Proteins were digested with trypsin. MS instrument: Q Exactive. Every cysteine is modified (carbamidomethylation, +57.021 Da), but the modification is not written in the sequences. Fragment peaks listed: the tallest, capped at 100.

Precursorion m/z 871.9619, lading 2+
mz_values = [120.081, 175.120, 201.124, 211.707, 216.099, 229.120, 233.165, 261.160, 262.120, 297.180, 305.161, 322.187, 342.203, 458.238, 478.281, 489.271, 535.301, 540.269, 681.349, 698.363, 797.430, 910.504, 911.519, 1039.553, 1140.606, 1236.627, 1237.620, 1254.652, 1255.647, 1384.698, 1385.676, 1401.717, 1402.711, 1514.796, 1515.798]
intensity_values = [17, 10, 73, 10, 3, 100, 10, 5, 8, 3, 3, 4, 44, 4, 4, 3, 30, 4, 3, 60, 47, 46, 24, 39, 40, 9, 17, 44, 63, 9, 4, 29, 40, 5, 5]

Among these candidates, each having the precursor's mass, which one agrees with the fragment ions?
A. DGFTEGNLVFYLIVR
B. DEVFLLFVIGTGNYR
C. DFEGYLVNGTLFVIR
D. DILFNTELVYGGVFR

Which one? D, DILFNTELVYGGVFR.

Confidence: secure, 99%
Marked peaks: 120.081 = Imm-F, 175.120 = y1, 201.124 = a2, 216.099 = internal NT, 229.120 = b2, 233.165 = internal LF-CO, 261.160 = internal LF, 262.120 = internal FN, 305.161 = y2-NH3, 322.187 = y2, 342.203 = b3, 478.281 = y4, 489.271 = b4, 535.301 = y5, 698.363 = y6, 797.430 = y7, 910.504 = y8, 1039.553 = y9, 1140.606 = y10, 1236.627 = y11-H2O, 1237.620 = y11-NH3, 1254.652 = y11, 1255.647 = y11 isotope, 1384.698 = y12-NH3, 1401.717 = y12, 1402.711 = y12 isotope, 1514.796 = y13, 1515.798 = y13 isotope